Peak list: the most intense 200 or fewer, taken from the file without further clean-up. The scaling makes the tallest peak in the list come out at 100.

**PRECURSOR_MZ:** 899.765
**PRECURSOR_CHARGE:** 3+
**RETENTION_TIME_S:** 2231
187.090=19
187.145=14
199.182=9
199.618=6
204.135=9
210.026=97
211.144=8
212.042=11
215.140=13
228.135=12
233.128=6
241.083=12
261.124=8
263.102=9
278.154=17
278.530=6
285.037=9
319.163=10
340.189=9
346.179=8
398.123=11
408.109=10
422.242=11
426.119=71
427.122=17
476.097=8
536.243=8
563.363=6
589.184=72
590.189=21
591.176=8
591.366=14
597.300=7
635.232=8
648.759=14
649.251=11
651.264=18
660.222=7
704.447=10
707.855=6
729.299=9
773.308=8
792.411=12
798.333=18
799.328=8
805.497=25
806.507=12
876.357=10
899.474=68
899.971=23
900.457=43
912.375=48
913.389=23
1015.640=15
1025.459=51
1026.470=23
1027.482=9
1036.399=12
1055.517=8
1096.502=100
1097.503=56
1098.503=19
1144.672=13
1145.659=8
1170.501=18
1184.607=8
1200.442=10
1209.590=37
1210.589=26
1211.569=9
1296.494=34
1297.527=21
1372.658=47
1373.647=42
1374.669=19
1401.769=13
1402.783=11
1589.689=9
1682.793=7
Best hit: LNLLHITPIEEQPYC(cam)FC(cam)SYN(deam)GK [0.95]
Modifications: carbamidomethylation on C15, carbamidomethylation on C17 and deamidation on N20 | Elemental formula: C121H181N29O37S2 | Calculated monoisotopic mass: 2696.2615 Da | Share of listed intensity explained: 15% | Cleavages seen: 12 of 21 | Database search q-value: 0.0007
Peak assignments:
204.14	y2
228.14	b2
319.16	y3
591.37	b5
648.76	y10 2+
704.45	b6
729.30	y6
805.50	b7
806.51	b7 isotope
876.36	y7
1015.64	b9
1036.40	y8
1144.67	b10
1170.50	y19-NH3 2+
1296.49	y10
1401.77	b12
1402.78	b12 isotope

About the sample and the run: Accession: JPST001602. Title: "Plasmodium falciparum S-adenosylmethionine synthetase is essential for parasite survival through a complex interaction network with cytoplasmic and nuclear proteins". Recorded for this sample: organism: Plasmodium falciparum; strain: NF54; extract: streptavidin pull-down of biotinylated proteins; method: nanoLC-MS/MS Orbitrap Exploris 480 DDA positive mode. The enzyme used for digestion was trypsin. Frag. method: HCD.